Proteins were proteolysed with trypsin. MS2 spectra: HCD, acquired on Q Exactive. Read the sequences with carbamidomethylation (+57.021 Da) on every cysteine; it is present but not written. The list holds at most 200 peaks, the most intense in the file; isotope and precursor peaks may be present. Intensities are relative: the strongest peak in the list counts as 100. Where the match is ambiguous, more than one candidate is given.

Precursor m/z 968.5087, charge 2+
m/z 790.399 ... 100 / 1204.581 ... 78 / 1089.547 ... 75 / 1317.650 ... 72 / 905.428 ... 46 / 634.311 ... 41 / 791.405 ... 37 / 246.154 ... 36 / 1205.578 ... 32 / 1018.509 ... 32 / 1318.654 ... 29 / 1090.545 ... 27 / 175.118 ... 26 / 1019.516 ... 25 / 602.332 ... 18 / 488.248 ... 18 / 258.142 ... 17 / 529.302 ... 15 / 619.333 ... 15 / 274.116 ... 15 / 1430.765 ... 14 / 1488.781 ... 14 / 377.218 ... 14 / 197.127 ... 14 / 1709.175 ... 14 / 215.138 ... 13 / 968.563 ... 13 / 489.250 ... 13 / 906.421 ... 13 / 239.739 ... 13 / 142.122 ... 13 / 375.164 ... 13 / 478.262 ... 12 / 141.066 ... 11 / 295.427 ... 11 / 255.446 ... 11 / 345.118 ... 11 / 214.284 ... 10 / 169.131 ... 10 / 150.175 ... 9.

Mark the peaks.
- y1 +R, 175.118
- y2 +A, 246.154
- y6, 634.311
- y8 +GV, 790.399
- y9 +D, 905.428
- y10 +L, 1018.509
- y11 +A, 1089.547
- y12 +N[Deamidated], 1204.581
- y13 +L, 1317.650
- b2 +LT, 215.138
- b6, 619.333
- b2-H2O, 197.127
- b5-H2O, 488.248
- int. SGL, 258.142
- y8 iso1, 791.405
- y10 iso1, 1019.516
- y11 iso1, 1090.545
- y12 iso1, 1205.578
- y13 iso1, 1318.654

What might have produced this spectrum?
LTFSGLLN[Deamidated]ALDGVASTEAR (almost certain, 99%)

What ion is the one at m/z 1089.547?
m/z 1089.547 is y11: the last 11 residues (ALDGVASTEAR), charge 1+.